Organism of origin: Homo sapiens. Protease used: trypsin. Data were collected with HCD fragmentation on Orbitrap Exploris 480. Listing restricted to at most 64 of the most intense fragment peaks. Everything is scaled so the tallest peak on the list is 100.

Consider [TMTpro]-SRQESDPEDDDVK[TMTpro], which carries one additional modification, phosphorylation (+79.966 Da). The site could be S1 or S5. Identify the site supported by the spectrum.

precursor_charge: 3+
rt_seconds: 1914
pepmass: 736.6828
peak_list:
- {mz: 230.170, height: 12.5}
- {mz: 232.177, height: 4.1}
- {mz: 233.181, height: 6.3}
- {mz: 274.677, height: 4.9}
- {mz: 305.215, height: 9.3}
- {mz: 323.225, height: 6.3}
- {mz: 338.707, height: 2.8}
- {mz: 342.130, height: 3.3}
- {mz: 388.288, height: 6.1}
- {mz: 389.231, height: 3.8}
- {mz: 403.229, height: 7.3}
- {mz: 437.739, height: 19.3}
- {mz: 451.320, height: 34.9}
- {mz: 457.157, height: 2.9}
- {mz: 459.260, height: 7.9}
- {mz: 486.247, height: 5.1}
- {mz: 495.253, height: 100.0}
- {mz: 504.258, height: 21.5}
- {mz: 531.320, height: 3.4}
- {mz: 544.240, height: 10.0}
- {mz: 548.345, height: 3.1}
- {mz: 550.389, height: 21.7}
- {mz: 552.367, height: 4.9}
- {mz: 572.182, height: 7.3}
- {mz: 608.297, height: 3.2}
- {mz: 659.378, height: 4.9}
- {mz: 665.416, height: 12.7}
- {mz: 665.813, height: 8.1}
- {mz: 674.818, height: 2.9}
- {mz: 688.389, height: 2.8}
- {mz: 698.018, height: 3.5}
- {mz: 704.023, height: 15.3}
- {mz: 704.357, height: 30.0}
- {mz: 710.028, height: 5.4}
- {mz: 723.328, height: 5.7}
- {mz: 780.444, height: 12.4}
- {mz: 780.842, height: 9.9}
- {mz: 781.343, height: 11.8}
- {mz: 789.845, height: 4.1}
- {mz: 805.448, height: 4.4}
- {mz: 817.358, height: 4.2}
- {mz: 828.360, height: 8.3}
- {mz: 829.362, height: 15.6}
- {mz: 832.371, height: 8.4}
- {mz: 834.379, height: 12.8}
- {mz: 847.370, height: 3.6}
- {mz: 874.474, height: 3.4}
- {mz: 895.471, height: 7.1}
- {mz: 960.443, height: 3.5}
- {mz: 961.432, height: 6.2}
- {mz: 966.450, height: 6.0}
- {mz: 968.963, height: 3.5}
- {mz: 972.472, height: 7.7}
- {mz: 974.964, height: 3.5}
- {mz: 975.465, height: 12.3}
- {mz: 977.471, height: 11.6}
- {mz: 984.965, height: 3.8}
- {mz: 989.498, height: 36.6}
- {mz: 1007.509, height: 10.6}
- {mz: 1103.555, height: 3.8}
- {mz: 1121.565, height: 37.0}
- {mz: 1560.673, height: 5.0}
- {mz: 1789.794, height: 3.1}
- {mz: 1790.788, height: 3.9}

A modification at S5 accounts for b2++ at 274.677, b4++ at 403.229 and b4 at 805.448, whereas one at S1 does not. The residue carrying it is S5: [TMTpro]-SRQES[Phospho]DPEDDDVK[TMTpro].

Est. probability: 99%
Labelled peaks: 495.25 [b6-H3PO4++], 1121.57 [y7], 989.50 [b6-H3PO4], 451.32 [y1], 704.36 [parent-H3PO4+++ iso1], 550.39 [y2], 437.74 [b5-H3PO4++], 704.02 [parent-H3PO4+++], 665.42 [y3], 780.44 [y4], 781.34 [b11-H3PO4++ iso1], 544.24 [b6++], 780.84 [b11-H3PO4++], 305.22 [tag ion], 665.81 [b9-H3PO4++], 403.23 [b4++], 572.18 [PEDDD internal], 895.47 [y5], 723.33 [b10-H3PO4++], 1560.67 [b11-H3PO4], 659.38 [b3-NH3], 274.68 [b2++], 805.45 [b4], 1103.56 [y7-H2O], 874.47 [b5-H3PO4], 531.32 [b2-NH3], 342.13 [DPE internal], 608.30 [b8-H3PO4++], 548.35 [b2], 457.16 [DPED internal], 338.71 [b3++]